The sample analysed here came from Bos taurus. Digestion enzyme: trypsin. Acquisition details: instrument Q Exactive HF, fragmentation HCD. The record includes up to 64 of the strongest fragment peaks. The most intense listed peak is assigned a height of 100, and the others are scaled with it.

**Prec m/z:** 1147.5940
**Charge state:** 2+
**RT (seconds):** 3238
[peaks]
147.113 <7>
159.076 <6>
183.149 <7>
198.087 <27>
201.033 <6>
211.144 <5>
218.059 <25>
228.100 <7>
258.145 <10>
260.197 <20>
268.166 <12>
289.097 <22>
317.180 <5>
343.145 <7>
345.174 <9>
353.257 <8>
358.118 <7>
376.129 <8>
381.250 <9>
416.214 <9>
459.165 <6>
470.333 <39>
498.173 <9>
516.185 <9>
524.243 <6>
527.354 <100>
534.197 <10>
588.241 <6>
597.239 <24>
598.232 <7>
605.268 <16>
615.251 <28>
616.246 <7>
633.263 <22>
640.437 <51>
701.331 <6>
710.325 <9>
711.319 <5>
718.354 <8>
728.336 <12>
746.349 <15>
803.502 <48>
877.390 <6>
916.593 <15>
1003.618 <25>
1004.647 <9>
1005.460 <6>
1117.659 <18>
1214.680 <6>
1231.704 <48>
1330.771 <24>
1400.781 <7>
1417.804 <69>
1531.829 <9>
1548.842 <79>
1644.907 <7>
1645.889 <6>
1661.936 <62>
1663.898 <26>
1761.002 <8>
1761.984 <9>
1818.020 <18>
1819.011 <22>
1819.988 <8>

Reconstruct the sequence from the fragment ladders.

Precursor m/z 1147.5940, charge 2+, neutral mass 2293.173 Da.

The y-ion series, read from the C-terminus, with a start of 19.018 (water plus a proton):
y1 147.113: +128.095 = K
y2 260.197: +113.084 = L/I
y4 470.333: +210.136 = a gap that fits L/I + P (order open)
y5 527.354: +57.021 = G
y6 640.437: +113.083 = L/I
y7 803.502: +163.065 = Y
y8 916.593: +113.091 = L/I
y9 1003.618: +87.025 = S
y10 1117.659: +114.041 = N
y11 1231.704: +114.045 = N
y12 1330.771: +99.067 = V
y13 1417.804: +87.033 = S
y14 1548.842: +131.038 = M
y15 1661.936: +113.094 = L/I
y16 1761.002: +99.066 = V
y17 1818.020: +57.018 = G
From the last y ion up to MH+: 476.16 = an unassigned stretch

b fragments, read from the N-terminus, starting with one proton (1.007):
b2 218.059: +217.052 = a gap that fits C(+57.02) + G (order open)
b3 289.097: +71.038 = A
b4 376.129: +87.032 = S
b6 534.197: +158.068 = a gap that fits A + S, or G + T (order open)
b7 633.263: +99.066 = V
b8 746.349: +113.086 = L/I
b9 877.390: +131.041 = M

Joining the ladders at b 376.129 and y 1818.020: 101.04 = T

Sequence with mass gaps: <217.052>ASTGVLMSVNNSLYLG<210.136>LK. Read L as L or I.

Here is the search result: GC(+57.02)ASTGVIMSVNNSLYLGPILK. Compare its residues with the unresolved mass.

The gap of 217.052 is GC(+57.02), calculated 217.052.
The gap of 210.136 is PI, calculated 210.137.
The whole peptide comes to 2293.181 Da, against 2293.173 measured.

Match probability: 0.99
Matched peaks: 147.113 y1 +K; 260.197 y2 +L; 470.333 y4 +PI; 527.354 y5 +G; 640.437 y6 +L; 803.502 y7 +Y; 916.593 y8 +L; 1003.618 y9 +S; 1117.659 y10 +N; 1231.704 y11 +N; 1330.771 y12 +V; 1417.804 y13 +S; 1548.842 y14 +M; 1661.936 y15 +I; 1761.002 y16 +V; 1818.020 y17 +G; 218.059 b2 +GC(+57.02); 289.097 b3 +A; 376.129 b4 +S; 534.197 b6 +TG; 633.263 b7 +V; 746.349 b8 +I; 877.390 b9 +M; 1214.680 y11-NH3; 1400.781 y13-NH3; 1531.829 y14-NH3; 1644.907 y15-NH3; 358.118 b4-H2O; 459.165 b5-H2O; 516.185 b6-H2O; 615.251 b7-H2O; 728.336 b8-H2O; 605.268 a7; 718.354 a8; 159.076 AS internal; 183.149 PI-CO internal; 211.144 PI internal; 258.145 TGV internal; 268.166 LGP internal; 345.174 STGV internal; 381.250 LGPI internal; 1819.011 y17 M+1